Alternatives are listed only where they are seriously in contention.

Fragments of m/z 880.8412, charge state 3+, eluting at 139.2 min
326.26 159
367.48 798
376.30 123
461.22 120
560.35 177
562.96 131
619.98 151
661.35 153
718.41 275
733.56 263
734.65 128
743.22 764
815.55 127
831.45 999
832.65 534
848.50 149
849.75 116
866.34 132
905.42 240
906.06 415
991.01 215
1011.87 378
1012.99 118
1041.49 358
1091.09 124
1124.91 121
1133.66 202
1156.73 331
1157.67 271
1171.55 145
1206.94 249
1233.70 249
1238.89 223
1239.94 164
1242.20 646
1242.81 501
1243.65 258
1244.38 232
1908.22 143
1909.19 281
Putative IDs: {"(+229.16)-AC(+57.02)VTGLPLDFVNLYDK(+229.16)K(+229.16)": "near certain, 99%"}
Modifications: a TMT 6/10/11-plex tag on the N-terminus, carbamidomethylation on C2, a TMT 6/10/11-plex tag on K16 and a TMT 6/10/11-plex tag on K17
Backbone bonds with an ion: 12 of 16
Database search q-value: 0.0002
Protein match: Uncharacterized protein (PAPYR_1427, A0ABQ8USX2)
Protein positions: 665-681
Organism: Paratrimastix pyriformis
Measured neutral mass: 2639.502 Da
Peak labels:
326.26 159 ?
367.48 798 y2++
376.30 123 y1+
461.22 120 b2+
560.35 177 b3+
562.96 131 y5++
619.98 151 y6++
661.35 153 b4+
718.41 275 b5+
733.56 263 y2+
734.65 128 y2+ iso1
743.22 764 y8++
815.55 127 b13++
831.45 999 b6+
832.65 534 ?
848.50 149 y3+
849.75 116 ?
866.34 132 ?
905.42 240 y11++
906.06 415 ?
991.01 215 y13++
1011.87 378 y4+
1012.99 118 y4+ iso1
1041.49 358 y14++ or b8+
1091.09 124 y15++
1124.91 121 y5+ or b16-NH3++
1133.66 202 ?
1156.73 331 b9+
1157.67 271 b9+ iso1
1171.55 145 ?
1206.94 249 ?
1233.70 249 ?
1238.89 223 y6+
1239.94 164 y6+ iso1
1242.20 646 ?
1242.81 501 ?
1243.65 258 ?
1244.38 232 ?
1908.22 143 b15+
1909.19 281 ?

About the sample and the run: In terms of species, the sample is from Paratrimastix pyriformis. Sample conditions: material: cells; tmt channels: differential centrifugation subcellular fractions (LOPIT). The enzyme used for digestion was trypsin. Note that the data were acquired on Orbitrap Fusion with CID fragmentation. MS2 resolution: low (0.5 m/z tolerance).